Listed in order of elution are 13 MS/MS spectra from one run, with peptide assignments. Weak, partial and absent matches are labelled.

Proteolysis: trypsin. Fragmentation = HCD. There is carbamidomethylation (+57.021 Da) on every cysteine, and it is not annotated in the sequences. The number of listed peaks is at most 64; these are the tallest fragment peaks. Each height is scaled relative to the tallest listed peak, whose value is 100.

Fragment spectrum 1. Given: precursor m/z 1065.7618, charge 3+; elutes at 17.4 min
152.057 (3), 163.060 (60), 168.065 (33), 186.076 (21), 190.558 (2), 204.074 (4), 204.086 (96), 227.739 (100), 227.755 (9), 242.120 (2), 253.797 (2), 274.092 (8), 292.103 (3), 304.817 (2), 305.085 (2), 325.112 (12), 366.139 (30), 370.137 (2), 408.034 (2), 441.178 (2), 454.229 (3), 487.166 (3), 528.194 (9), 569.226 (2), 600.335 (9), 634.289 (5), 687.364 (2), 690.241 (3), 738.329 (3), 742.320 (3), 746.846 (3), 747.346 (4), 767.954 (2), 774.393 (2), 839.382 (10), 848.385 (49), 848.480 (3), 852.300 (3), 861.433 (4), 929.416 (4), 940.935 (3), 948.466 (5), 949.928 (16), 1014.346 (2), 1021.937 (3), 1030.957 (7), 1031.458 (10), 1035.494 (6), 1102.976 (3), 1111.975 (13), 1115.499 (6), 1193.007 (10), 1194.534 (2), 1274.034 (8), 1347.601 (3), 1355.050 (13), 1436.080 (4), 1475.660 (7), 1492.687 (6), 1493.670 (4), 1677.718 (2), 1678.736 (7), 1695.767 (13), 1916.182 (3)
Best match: QNGSASSSSSPAGLDK plus an N-glycan near 1703 Da; its composition is open [fairly high]
Measured neutral mass: 3194.264 Da
Annotation: {"HexNAc-2H2O": 168.07, "HexNAc-H2O": 186.08, "HexNAc": 204.09, "HexHexNAc": 366.14, "b4-NH3": 370.14, "b5-NH3": 441.18, "PAGLD internal": 454.23, "Hex2HexNAc": 528.19, "y6": 600.34, "y7": 687.36, "Y0^2+": 746.85, "Y0^2+ isotope": 747.35, "y8": 774.39, "Y1^2+": 848.39, "y9": 861.43, "y10": 948.47, "Y2^2+": 949.93, "Y3^2+": 1030.96, "Y3^2+ isotope": 1031.46, "y11": 1035.49, "Y4^2+": 1111.98, "Y5^2+": 1193.01, "y15-NH3": 1347.60, "Y0": 1492.69, "Y1": 1695.77}

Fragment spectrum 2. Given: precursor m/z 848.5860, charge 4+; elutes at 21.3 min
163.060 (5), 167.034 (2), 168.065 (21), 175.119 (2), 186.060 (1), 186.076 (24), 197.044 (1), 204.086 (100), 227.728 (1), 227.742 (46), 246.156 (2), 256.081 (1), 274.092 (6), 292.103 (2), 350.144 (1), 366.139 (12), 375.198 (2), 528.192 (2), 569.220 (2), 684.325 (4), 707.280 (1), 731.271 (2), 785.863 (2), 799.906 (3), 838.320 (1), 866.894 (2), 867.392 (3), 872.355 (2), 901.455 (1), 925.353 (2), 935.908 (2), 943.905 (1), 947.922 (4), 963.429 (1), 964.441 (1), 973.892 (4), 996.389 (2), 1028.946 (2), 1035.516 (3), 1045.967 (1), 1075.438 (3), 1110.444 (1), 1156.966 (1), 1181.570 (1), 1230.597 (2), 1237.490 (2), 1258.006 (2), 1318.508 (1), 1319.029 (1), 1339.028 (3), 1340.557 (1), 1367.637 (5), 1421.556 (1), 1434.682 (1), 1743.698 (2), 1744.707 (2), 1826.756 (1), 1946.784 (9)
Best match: LTSCATNASMCGDEAR plus an N-glycan near 1648 Da; its composition is open [fairly high]
Measured neutral mass: 3390.315 Da
Annotation: {"HexNAc-2H2O": 168.07, "y1": 175.12, "HexNAc-H2O": 186.08, "HexNAc": 204.09, "y2": 246.16, "HexHexNAc": 366.14, "y3": 375.20, "Hex2HexNAc": 528.19, "y6": 707.28, "y7": 838.32, "Y0^2+": 872.36, "y8": 925.35, "Y1^2+": 973.89, "y9": 996.39, "Y2^2+": 1075.44, "Y4^2+": 1237.49, "Y5^2+": 1318.51, "Y0": 1743.70, "Y0 isotope": 1744.71, "Y1": 1946.78}

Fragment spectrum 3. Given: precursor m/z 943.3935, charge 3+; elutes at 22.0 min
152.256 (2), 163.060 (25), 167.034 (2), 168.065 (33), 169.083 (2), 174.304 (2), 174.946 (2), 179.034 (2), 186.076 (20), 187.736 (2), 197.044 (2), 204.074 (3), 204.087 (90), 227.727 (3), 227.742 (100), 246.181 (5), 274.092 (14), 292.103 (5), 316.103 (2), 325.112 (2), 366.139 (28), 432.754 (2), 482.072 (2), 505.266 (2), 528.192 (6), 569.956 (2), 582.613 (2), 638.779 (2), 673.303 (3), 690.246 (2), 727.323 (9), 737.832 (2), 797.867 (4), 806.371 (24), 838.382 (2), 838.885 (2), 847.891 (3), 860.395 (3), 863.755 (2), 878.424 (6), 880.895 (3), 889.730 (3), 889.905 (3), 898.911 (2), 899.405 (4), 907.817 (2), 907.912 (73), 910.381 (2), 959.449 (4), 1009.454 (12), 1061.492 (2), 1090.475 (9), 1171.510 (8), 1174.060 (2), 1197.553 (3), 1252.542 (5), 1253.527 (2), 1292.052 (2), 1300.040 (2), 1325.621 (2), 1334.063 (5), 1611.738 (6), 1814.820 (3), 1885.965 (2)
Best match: NATQHTSGYFGSDVK with an N-glycan of about 1216 Da, composition not settled [fairly high]
Measured neutral mass: 2827.159 Da
Annotation: {"HexNAc-2H2O": 168.07, "HexNAc-H2O": 186.08, "HexNAc": 204.09, "y2": 246.18, "HexHexNAc": 366.14, "y5": 505.27, "Hex2HexNAc": 528.19, "Y2^3+": 673.30, "Y3^3+": 727.32, "Y0^2+": 806.37, "Y1^2+": 907.91, "y9": 959.45, "Y2^2+": 1009.45, "b10-NH3": 1090.48, "Y4^2+": 1171.51, "y11": 1197.55, "Y5^2+": 1252.54, "y12": 1325.62, "Y0": 1611.74, "Y1": 1814.82}

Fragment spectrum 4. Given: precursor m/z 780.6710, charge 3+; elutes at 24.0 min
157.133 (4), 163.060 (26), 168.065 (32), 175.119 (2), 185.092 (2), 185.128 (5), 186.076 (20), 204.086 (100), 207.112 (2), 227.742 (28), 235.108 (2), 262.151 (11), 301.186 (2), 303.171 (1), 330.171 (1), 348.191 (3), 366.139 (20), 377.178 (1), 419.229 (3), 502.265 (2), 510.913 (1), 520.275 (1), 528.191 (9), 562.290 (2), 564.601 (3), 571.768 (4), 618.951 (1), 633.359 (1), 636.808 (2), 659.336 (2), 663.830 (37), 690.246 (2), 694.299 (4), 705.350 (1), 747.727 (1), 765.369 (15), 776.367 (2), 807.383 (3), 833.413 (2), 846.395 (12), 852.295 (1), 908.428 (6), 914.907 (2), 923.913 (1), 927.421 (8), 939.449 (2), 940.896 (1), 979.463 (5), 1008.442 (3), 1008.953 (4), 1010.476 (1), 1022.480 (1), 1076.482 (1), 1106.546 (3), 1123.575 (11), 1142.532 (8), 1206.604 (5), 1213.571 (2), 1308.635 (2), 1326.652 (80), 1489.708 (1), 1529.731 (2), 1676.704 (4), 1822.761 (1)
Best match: LAYATIN(HexNAc2Hex5)DSR [fairly high]
Calculated monoisotopic mass: 2338.9898 Da
Explained intensity: 75%
Measured neutral mass: 2338.991 Da
Annotation: {"a2": 157.13, "HexNAc-2H2O": 168.07, "y1": 175.12, "b2": 185.13, "HexNAc-H2O": 186.08, "HexNAc": 204.09, "AY-CO internal": 207.11, "AY internal": 235.11, "y2": 262.15, "b3": 348.19, "HexHexNAc": 366.14, "y3": 377.18, "b4": 419.23, "b5-H2O": 502.27, "b5": 520.28, "Hex2HexNAc": 528.19, "Y0^2+": 562.29, "Y3^3+": 564.60, "b6": 633.36, "Y1^2+": 663.83, "y6": 705.35, "Y2^2+": 765.37, "Y3^2+": 846.40, "Y4^2+": 927.42, "y8": 939.45, "Y5^2+": 1008.44, "Y0": 1123.58, "Y1": 1326.65, "Y2": 1529.73}

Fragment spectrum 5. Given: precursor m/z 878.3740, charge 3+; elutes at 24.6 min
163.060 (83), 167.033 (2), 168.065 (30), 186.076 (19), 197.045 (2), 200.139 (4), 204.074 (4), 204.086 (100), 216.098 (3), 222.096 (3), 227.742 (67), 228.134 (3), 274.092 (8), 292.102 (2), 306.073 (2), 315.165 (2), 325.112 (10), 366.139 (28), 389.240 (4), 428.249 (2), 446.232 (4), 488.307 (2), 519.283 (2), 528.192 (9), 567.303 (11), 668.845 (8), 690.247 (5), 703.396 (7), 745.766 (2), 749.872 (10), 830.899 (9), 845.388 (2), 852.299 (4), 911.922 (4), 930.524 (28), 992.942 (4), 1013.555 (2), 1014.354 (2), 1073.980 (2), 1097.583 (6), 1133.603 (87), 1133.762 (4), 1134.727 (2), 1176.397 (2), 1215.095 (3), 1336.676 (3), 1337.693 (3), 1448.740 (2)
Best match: NISQVLEK carrying about 1703 Da of N-glycan of unsettled composition [fairly high]
Measured neutral mass: 2632.100 Da
Annotation: {"HexNAc-2H2O": 168.07, "HexNAc-H2O": 186.08, "a2": 200.14, "HexNAc": 204.09, "SQ internal": 216.10, "b2": 228.13, "b3": 315.17, "HexHexNAc": 366.14, "y3": 389.24, "ISQV internal": 428.25, "Y2^3+": 446.23, "y4": 488.31, "Hex2HexNAc": 528.19, "Y1^2+": 567.30, "Y2^2+": 668.85, "y6": 703.40, "Y3^2+": 749.87, "Y4^2+": 830.90, "Y5^2+": 911.92, "Y0": 930.52, "Y1": 1133.60, "Y2": 1336.68}

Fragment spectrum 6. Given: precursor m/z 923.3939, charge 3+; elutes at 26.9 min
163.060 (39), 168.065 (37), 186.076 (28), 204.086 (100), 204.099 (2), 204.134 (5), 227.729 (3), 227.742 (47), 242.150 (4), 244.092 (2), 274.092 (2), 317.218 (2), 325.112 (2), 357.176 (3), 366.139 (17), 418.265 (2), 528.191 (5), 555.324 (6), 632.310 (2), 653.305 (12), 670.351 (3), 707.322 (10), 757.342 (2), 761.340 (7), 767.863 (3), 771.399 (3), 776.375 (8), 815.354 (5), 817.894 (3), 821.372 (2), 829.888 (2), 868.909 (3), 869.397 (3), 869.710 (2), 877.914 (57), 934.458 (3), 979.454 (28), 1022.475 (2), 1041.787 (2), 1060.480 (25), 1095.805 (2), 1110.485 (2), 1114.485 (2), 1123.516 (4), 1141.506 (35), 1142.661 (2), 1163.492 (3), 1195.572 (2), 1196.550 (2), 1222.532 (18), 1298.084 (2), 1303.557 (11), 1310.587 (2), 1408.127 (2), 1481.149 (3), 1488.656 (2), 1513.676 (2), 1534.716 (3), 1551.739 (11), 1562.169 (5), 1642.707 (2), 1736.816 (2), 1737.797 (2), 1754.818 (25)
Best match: IQDFN(HexNAc2Hex5)YTDHTLGK [fairly high]
Calculated monoisotopic mass: 2767.1594 Da
Explained intensity: 73%
Measured neutral mass: 2767.160 Da
Annotation: {"HexNAc-2H2O": 168.07, "HexNAc-H2O": 186.08, "HexNAc": 204.09, "y2": 204.13, "b2": 242.15, "QD internal": 244.09, "y3": 317.22, "b3": 357.18, "HexHexNAc": 366.14, "y4": 418.27, "Hex2HexNAc": 528.19, "y5": 555.32, "Y2^3+": 653.31, "y6": 670.35, "Y3^3+": 707.32, "Y4^3+": 761.34, "y7": 771.40, "Y0^2+": 776.38, "Y5^3+": 815.35, "Y1^2+": 877.91, "y8": 934.46, "Y2^2+": 979.45, "Y3^2+": 1060.48, "Y4^2+": 1141.51, "y10": 1195.57, "Y5^2+": 1222.53, "y11": 1310.59, "Y0": 1551.74, "Y1": 1754.82}

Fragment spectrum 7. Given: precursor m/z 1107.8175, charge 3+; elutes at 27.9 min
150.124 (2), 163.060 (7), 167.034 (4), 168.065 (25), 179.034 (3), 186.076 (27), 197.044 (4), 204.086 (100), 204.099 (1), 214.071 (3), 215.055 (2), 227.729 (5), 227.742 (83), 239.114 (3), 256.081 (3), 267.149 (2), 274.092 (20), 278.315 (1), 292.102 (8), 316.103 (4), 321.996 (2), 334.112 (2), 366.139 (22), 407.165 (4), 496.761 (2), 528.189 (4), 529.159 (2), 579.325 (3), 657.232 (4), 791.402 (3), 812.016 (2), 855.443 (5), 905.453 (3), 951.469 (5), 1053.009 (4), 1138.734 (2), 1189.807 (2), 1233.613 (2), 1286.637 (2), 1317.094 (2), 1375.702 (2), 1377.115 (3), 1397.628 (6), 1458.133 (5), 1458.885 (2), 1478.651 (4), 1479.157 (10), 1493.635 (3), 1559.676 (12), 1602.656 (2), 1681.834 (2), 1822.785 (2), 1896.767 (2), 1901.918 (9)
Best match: THNLTNLNPDLQYR plus an N-glycan near 1623 Da; its composition is open [fairly high]
Measured neutral mass: 3320.431 Da
Annotation: {"HexNAc-2H2O": 168.07, "HexNAc-H2O": 186.08, "HexNAc": 204.09, "b2": 239.11, "HexHexNAc": 366.14, "Hex2HexNAc": 528.19, "y4": 579.33, "y6": 791.40, "y7": 905.45, "Y1^2+": 951.47, "Y2^2+": 1053.01, "b11": 1233.61, "Y1": 1901.92}

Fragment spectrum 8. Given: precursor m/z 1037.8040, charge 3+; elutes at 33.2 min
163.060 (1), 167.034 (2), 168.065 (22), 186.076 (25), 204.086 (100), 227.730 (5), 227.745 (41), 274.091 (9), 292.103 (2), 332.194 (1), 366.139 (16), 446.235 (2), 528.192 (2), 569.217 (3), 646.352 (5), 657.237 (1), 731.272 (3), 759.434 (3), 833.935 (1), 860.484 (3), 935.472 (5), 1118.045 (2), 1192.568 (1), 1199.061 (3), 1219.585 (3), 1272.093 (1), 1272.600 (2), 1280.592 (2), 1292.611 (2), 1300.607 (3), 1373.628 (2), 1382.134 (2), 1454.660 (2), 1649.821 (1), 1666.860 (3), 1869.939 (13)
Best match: LSLSENYTLSINNAK, glycosylated (about 1445 Da of glycan, composition uncertain) [fairly high]
Measured neutral mass: 3110.390 Da
Annotation: {"HexNAc-2H2O": 168.07, "HexNAc-H2O": 186.08, "HexNAc": 204.09, "y3": 332.19, "HexHexNAc": 366.14, "y4": 446.24, "Hex2HexNAc": 528.19, "y6": 646.35, "y7": 759.43, "Y0^2+": 833.94, "y8": 860.48, "Y1^2+": 935.47, "Y3^2+": 1118.05, "Y4^2+": 1199.06, "Y0": 1666.86, "Y1": 1869.94}

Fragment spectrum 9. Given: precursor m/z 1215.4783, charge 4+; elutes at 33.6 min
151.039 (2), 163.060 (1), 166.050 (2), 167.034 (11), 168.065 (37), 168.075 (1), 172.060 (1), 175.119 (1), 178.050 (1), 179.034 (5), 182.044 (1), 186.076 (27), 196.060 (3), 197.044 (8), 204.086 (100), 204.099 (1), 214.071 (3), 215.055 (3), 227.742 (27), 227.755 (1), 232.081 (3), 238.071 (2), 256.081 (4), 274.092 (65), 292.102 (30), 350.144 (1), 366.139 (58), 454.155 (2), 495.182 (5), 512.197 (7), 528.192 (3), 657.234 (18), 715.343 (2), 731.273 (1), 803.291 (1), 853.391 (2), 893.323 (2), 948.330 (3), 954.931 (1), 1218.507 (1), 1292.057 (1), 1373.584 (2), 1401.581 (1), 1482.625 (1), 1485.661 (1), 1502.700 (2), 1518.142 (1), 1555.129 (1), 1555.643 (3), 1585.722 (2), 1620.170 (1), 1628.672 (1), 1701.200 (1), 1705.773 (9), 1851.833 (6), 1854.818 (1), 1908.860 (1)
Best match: unidentified
Measured neutral mass: 4857.884 Da

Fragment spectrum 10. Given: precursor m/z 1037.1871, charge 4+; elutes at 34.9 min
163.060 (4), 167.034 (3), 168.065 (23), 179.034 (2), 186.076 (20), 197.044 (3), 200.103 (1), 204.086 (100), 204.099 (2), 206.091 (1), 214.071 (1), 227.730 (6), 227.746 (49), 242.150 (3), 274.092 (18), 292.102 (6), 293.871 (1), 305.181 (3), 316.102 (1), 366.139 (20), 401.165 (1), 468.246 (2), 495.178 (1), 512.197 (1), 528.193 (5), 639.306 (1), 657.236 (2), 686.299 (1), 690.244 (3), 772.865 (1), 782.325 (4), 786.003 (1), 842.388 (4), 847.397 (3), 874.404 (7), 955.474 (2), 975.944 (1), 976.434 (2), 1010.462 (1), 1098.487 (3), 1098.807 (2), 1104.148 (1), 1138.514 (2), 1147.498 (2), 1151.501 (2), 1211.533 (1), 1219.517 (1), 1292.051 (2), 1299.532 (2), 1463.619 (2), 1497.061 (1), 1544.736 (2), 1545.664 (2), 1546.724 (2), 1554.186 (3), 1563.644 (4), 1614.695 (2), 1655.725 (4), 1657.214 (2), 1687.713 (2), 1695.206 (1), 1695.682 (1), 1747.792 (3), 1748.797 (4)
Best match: LQAQDSGFYECYTPSTDTQYLGNYSAK carrying about 1038 Da of N-glycan of unsettled composition [fairly high]
Measured neutral mass: 4144.719 Da
Annotation: {"HexNAc-2H2O": 168.07, "HexNAc-H2O": 186.08, "QA internal": 200.10, "HexNAc": 204.09, "b2": 242.15, "y3": 305.18, "HexHexNAc": 366.14, "PSTD internal": 401.17, "y4": 468.25, "HexHexNAcFuc": 512.20, "Hex2HexNAc": 528.19, "y6": 639.31, "y14^2+": 772.87, "b8": 847.40, "y17-H2O^2+": 975.94, "y17-NH3^2+": 976.43, "b9": 1010.46, "Y1^3+": 1104.15, "b11": 1299.53, "y14": 1544.74, "Y0^2+": 1554.19, "b13": 1563.64, "Y1^2+": 1655.73}

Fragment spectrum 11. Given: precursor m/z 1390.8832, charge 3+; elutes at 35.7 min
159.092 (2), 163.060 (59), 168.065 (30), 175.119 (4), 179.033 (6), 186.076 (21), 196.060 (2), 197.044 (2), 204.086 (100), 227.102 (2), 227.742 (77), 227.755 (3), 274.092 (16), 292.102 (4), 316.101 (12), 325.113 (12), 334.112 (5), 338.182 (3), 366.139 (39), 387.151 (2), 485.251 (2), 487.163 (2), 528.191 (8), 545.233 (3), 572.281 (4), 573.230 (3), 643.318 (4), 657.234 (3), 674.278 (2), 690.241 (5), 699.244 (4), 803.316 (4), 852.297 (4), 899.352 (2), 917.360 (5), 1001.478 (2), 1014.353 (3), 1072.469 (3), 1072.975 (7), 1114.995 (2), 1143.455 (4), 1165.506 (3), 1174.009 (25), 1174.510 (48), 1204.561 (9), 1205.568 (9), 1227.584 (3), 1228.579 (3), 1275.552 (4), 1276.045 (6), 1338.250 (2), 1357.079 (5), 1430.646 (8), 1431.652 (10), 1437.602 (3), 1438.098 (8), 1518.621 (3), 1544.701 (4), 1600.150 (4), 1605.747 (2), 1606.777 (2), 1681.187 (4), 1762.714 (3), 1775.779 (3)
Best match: AAEDWTENPEPFNASFYR carrying about 2027 Da of N-glycan of unsettled composition [fairly high]
Measured neutral mass: 4169.628 Da
Annotation: {"imm W": 159.09, "HexNAc-2H2O": 168.07, "y1": 175.12, "HexNAc-H2O": 186.08, "HexNAc": 204.09, "PE internal": 227.10, "y2": 338.18, "HexHexNAc": 366.14, "b4": 387.15, "y3": 485.25, "Hex2HexNAc": 528.19, "a5": 545.23, "y4": 572.28, "b5": 573.23, "y5": 643.32, "b6": 674.28, "b7": 803.32, "b8-H2O": 899.35, "b8": 917.36, "y8": 1001.48, "Y0^2+": 1072.47, "b10": 1143.46, "Y1^2+": 1174.01, "Y1^2+ isotope": 1174.51, "y10": 1227.58, "y10 isotope": 1228.58, "Y2^2+": 1275.55, "Y2^2+ isotope": 1276.05, "Y4^2+": 1437.60, "Y4^2+ isotope": 1438.10, "Y5^2+": 1518.62}

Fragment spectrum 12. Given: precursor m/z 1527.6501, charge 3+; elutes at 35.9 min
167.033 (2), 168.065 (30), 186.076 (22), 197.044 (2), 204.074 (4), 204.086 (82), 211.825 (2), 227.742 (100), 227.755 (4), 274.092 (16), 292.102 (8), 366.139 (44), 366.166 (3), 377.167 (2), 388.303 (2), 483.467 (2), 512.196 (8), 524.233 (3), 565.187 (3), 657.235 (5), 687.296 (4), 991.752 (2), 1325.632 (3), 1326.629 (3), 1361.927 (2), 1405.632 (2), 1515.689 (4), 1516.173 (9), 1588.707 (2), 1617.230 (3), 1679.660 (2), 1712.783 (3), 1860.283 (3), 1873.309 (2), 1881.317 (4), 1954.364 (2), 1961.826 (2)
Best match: VDQNDNTSLQWSNPAQQTLYFDDK plus an N-glycan near 1753 Da; its composition is open, taking the precursor as the M+1 isotope peak [fairly high]
Measured neutral mass: 4579.928 Da
Annotation: {"HexNAc-2H2O": 168.07, "HexNAc-H2O": 186.08, "HexNAc": 204.09, "HexHexNAc": 366.14, "y3": 377.17, "HexHexNAcFuc": 512.20, "y4": 524.23, "y5": 687.30, "y11": 1325.63, "y11 isotope": 1326.63, "Y1^2+": 1515.69, "Y1+Fuc^2+": 1588.71, "Y2^2+": 1617.23, "y14": 1712.78, "Y5^2+": 1860.28}

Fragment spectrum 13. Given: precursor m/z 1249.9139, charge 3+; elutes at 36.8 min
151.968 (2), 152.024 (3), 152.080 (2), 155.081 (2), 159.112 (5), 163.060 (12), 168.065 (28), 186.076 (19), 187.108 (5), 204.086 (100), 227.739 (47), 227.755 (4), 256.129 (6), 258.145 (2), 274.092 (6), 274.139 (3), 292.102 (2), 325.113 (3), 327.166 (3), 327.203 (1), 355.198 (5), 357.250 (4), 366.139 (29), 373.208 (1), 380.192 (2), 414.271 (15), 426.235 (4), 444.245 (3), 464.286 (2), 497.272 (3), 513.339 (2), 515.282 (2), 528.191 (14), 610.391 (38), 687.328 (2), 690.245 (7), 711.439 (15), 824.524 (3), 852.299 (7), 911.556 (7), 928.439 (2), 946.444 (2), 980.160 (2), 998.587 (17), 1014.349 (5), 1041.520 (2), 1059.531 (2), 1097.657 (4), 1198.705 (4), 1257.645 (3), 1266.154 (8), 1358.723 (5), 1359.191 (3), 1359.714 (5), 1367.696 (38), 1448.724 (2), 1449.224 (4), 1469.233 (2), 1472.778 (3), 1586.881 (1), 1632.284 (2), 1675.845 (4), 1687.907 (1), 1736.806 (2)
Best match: SVSVAAGDSATLNCTVSSLTPVGPIK, glycosylated (about 1216 Da of glycan, composition uncertain) [fairly high]
Measured neutral mass: 3746.720 Da
Annotation: {"GP internal": 155.08, "a2": 159.11, "HexNAc-2H2O": 168.07, "HexNAc-H2O": 186.08, "b2": 187.11, "HexNAc": 204.09, "b3-H2O": 256.13, "SVA internal": 258.15, "b3": 274.14, "b4-H2O": 355.20, "y3": 357.25, "HexHexNAc": 366.14, "b4": 373.21, "y4": 414.27, "b5-H2O": 426.24, "b5": 444.25, "PVGPI internal": 464.29, "b6-H2O": 497.27, "y5": 513.34, "b6": 515.28, "Hex2HexNAc": 528.19, "y6": 610.39, "b8": 687.33, "y7": 711.44, "y8": 824.52, "y9": 911.56, "b11-H2O": 928.44, "b11": 946.44, "y10": 998.59, "b12-H2O": 1041.52, "b12": 1059.53, "y11": 1097.66, "y12": 1198.71, "Y0^2+": 1266.15, "y13": 1358.72, "Y1^2+": 1367.70, "Y2^2+": 1469.23, "y14": 1472.78}